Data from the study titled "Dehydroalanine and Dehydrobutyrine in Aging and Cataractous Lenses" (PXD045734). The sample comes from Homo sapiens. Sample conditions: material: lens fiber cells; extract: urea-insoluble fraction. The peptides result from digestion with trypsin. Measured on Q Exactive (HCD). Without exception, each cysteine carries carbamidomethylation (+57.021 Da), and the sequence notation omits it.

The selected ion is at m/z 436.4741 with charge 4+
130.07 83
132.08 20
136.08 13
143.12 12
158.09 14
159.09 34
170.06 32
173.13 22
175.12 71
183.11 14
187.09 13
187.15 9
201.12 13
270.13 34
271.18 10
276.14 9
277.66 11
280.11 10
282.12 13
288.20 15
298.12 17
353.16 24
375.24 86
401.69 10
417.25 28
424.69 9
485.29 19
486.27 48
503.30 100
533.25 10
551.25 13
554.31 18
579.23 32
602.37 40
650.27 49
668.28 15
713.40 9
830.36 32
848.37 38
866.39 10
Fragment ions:
503.30,y4
375.24,y3
175.12,y1
650.27,b6-H2O
486.27,y4-NH3
602.37,y5
848.37,b8-H2O
159.09,W immonium
579.23,b5-H2O
353.16,int. GSHA
173.13,int. SI-CO
485.29,y4-H2O
298.12,b2-H2O
668.28,b6
288.20,y2
183.11,int. SI-H2O
158.09,y1-NH3
282.12,int. GSH
201.12,int. SI
271.18,y2-NH3
866.39,b8
276.14,int. FQ
713.40,y6-NH3
424.69,b8-H2O++
Candidate: EWGSHAPTFQVQSIR
Probability: 99%
Mods: none | Elemental formula: C78H115N23O23 | Mass error: +7.8 ppm | Explained intensity: 67% | Bond coverage: 7 of 14 | Precursor neutral mass: 1741.867 Da